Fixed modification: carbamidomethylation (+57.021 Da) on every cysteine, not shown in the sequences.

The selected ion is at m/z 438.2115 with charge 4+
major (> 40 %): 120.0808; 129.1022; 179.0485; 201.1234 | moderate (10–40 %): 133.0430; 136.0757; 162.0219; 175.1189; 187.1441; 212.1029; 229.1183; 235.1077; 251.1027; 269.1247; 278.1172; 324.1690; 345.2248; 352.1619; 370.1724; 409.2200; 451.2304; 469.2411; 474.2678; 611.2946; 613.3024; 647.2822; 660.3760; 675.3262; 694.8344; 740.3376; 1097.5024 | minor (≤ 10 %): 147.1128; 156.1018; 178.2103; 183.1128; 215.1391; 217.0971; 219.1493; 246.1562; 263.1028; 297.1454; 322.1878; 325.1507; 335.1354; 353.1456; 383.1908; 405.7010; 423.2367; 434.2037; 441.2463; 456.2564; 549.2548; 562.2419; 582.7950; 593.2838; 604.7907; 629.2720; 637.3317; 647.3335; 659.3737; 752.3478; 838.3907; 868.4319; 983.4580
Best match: VFDYKNN[Deamidated]KEW[Oxidation]SFR (75%); or VFDYKN[Deamidated]NKEW[Oxidation]SFR (20%)
Measured neutral mass: 1748.817 Da
Assignments under the best match: [(120.0808, "immonium F"), (136.0757, "immonium Y"), (175.1189, "y1"), (219.1493, "a2"), (297.1454, "y4-H2O++"), (322.1878, "y2"), (409.2200, "y3"), (549.2548, "y8++"), (593.2838, "y4-H2O"), (604.7907, "y9-NH3++"), (611.2946, "y4"), (613.3024, "y9++"), (694.8344, "y10++"), (740.3376, "y5"), (752.3478, "y11++"), (868.4319, "y6"), (983.4580, "y7"), (1097.5024, "y8")]

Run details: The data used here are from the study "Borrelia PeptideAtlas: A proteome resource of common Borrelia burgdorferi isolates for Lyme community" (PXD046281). organism=Borreliella burgdorferi. Conditions of this sample: run type: fraction series; strain: B31-5A4; extract: total proteome, high pH reversed-phase fractionation; fraction: fraction 5.